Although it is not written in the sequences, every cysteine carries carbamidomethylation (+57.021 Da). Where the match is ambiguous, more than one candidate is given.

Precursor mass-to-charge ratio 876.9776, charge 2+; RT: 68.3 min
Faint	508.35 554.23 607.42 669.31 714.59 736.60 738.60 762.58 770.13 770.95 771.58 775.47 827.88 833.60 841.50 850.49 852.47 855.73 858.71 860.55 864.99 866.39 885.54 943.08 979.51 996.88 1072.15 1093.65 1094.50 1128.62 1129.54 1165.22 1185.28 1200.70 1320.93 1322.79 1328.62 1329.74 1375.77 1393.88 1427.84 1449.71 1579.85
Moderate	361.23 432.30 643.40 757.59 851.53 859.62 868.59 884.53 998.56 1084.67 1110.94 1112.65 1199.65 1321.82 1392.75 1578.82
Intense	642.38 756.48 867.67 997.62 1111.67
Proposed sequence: VIIVEDSIQNPIAGER
Assignment confidence: very strong, 99%
Elemental formula: C76H129N21O26
Precursor error: -0.6 ppm
Explained intensity: 74%
Bond coverage: 12 of 15
Protein match: Methionine--tRNA ligase (metG, Q44951)
Protein positions: 658-673
Species: Borreliella burgdorferi
Interpreted peaks: 361.23 -> y3 | 432.30 -> y4 | 642.38 -> y6 | 643.40 -> y6 M+1 | 669.31 -> b6 | 714.59 -> y13++ | 756.48 -> y7 or b7 | 770.95 -> y14++ | 841.50 -> a8 | 851.53 -> b8-H2O | 852.47 -> b8-H2O M+1 | 867.67 -> precursor-H2O++ | 884.53 -> y8 | 885.54 -> y8 M+1 | 997.62 -> y9 | 998.56 -> y9 M+1 | 1084.67 -> y10 | 1093.65 -> b10-H2O | 1111.67 -> b10 | 1112.65 -> b10 M+1 | 1199.65 -> y11 | 1200.70 -> y11 M+1 | 1321.82 -> b12 | 1322.79 -> b12 M+1 | 1328.62 -> y12 | 1329.74 -> y12 M+1 | 1375.77 -> b13-NH3 | 1392.75 -> b13 | 1393.88 -> b13 M+1 | 1427.84 -> y13 | 1449.71 -> b14 | 1578.82 -> b15 | 1579.85 -> b15 M+1

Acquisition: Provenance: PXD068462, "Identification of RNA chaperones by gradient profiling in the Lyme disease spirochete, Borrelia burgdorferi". Species: Borreliella burgdorferi. Sample conditions: run type: fraction series; strain: B31-5A4; material: cell lysate; medium: BSK-II medium; extract: glycerol gradient 10-40% fraction; fraction: fraction 2. Protease used: trypsin. Note that the data were acquired on LTQ Orbitrap Velos with CID fragmentation. Low-resolution MS/MS; allow 0.5 m/z on fragment masses.